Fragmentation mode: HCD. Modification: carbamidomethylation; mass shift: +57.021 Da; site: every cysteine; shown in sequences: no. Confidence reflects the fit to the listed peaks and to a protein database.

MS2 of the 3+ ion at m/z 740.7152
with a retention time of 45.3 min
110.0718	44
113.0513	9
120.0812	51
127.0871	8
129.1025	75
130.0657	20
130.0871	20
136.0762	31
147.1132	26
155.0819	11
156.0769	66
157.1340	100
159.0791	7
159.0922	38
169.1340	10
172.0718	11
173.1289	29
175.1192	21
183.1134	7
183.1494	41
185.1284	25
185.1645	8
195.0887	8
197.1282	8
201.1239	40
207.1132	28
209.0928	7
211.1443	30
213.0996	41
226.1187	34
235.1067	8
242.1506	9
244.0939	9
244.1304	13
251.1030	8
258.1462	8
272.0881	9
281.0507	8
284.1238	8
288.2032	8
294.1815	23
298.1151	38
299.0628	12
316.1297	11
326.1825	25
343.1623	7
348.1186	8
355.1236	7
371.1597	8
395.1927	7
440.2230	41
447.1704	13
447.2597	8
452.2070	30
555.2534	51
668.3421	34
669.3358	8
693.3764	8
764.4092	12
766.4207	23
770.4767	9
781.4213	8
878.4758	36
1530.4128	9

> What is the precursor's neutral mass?
2219.124 Da, obtained as 3 × (m/z − 1.00728).

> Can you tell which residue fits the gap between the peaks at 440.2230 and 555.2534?
The gap comes to 115.0304. The residue that fits is asparagine (N) with deamidation, residue mass 115.0269.

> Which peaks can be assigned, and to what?
110.0718 -> imm H, 156.0769 -> y1, 157.1340 -> a2, 159.0922 -> imm W, 185.1284 -> b2, 195.0887 -> y2-H2O, 213.0996 -> y2, 242.1506 -> b3, 326.1825 -> y3, 343.1623 -> int. NEV, 440.2230 -> y4, 555.2534 -> y5, 668.3421 -> y6, 781.4213 -> y7, 878.4758 -> y8

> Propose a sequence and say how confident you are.
AIGNEVTVDKWEPLLN[Deamidated]NLGH - probable; or AIGNEVTVDKWEPLLNN[Deamidated]LGH - outside chance
The peaks do not settle the modification site.

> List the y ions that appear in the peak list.
y1, y2, y3, y4, y5, y6, y7 and y8.